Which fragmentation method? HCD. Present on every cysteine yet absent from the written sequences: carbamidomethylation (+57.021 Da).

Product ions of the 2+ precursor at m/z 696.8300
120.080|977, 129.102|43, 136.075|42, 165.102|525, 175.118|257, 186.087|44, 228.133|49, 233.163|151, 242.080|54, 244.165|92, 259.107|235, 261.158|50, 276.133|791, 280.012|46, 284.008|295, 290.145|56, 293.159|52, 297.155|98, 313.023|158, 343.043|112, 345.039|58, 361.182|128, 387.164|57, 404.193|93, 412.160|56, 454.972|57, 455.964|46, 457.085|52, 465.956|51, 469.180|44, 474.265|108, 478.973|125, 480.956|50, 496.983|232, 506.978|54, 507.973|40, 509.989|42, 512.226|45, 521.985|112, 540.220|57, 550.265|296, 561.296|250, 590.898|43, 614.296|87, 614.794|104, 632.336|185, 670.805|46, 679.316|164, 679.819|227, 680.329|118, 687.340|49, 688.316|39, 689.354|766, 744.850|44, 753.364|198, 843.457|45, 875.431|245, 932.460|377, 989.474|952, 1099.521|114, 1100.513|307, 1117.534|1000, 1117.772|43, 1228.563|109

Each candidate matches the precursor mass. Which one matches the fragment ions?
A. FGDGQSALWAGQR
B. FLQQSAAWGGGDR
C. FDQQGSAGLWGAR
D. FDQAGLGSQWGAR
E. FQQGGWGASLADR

Final answer: E, FQQGGWGASLADR.

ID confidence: 90%
Marked peaks: y1 at 175.118; y2 at 290.145; y3 at 361.182; y4 at 474.265; y5 at 561.296; y6 at 632.336; y7 at 689.354; y8 at 875.431; y9 at 932.460; y10 at 989.474; y11 at 1117.534; b2 at 276.133; b3 at 404.193; y11-H2O at 1099.521; y11-NH3 at 1100.513; y11-H2O++ at 550.265; y12-NH3 at 1228.563; y12-H2O++ at 614.296; b2-NH3 at 259.107; b3-NH3 at 387.164; p-NH3++ at 688.316; int(QG) at 186.087; Imm-F at 120.080; y12-H2O++ iso1 at 614.794